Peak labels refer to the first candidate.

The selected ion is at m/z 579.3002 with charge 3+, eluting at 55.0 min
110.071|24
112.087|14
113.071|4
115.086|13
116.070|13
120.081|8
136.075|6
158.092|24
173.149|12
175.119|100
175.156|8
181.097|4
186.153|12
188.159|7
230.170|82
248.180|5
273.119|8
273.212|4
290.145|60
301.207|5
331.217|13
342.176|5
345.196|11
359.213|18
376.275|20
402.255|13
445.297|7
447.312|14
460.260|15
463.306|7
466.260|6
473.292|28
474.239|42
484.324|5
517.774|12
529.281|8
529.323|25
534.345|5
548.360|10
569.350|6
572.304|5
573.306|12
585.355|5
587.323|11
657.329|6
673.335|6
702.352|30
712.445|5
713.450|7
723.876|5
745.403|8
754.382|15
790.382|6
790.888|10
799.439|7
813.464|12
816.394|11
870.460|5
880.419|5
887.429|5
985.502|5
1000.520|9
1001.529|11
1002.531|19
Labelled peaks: 175.119: y1 +R | 290.145: y2 +D | 517.774: y7++ | 359.213: b1 +(tmt)-E | 474.239: b2 +D | 587.323: b3 +L | 702.352: b4 +D | 816.394: b5 +N | 887.429: b6 +A | 723.876: b9++ +SK(tmt)D | 158.092: y1-NH3 | 273.119: y2-NH3 | 745.403: y4-NH3 | 331.217: a1 | 112.087: imm(R-NH3) | 230.170: tag ion
Plausible peptides:
1. (tmt)-EDLDNASK(tmt)DDR [0.99]
PTMs: a TMT 6/10/11-plex tag on the N-terminus and a TMT 6/10/11-plex tag on K8
Elemental formula: C65[13C]8H120N18[15N]2O28
Calculated monoisotopic mass: 1734.8790 Da
Matched intensity: 49%
Cleavages seen: 8 of 10
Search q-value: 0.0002
Order taken from the database: S7-D9

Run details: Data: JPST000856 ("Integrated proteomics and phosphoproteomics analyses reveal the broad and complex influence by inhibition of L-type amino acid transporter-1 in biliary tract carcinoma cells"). organism=Homo sapiens. Recorded for this sample: strain: KKU-055; material: biliary tract cancer cells; extract: whole proteome. The enzyme used for digestion was trypsin. For these measurements the instrument was Q Exactive.